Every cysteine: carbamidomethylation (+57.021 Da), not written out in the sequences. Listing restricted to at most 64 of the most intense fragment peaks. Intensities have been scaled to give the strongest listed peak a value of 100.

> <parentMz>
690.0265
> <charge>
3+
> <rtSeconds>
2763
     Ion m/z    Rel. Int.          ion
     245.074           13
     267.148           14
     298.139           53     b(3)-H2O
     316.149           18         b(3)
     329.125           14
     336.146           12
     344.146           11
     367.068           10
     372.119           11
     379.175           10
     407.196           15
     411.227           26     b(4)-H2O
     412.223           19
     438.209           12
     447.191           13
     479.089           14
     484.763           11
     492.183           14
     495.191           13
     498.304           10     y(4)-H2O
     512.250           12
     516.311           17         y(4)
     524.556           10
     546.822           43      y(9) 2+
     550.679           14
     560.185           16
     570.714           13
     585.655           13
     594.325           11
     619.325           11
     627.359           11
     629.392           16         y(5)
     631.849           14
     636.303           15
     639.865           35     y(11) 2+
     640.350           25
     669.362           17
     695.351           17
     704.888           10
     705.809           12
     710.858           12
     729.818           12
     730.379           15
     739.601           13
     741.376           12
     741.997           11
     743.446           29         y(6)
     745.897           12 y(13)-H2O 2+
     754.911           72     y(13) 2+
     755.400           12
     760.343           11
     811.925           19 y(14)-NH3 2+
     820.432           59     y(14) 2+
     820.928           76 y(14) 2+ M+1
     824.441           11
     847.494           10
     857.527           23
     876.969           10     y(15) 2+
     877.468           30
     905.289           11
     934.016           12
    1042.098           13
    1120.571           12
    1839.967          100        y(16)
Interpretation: DLSIMTEGEVHLNIVEIR
Conf.: 99%
Close rivals: none
Molecular formula: C89H150N24O30S
Mass error: -4.5 ppm
Matched intensity: 48%
Bond coverage: 9 of 17
From protein: Small ribosomal subunit protein uS3 (rpsC, B8H4E0)
Protein positions: 90-107
Species: Caulobacter vibrioides
Observed mass: 2067.058 Da

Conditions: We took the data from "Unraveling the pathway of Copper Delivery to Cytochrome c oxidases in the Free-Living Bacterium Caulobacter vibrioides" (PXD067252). This one is from Caulobacter vibrioides NA1000. Conditions of this sample: strain: NA1000; material: whole cells. The peptides come from proteins digested with trypsin. Instrument used: timsTOF Pro.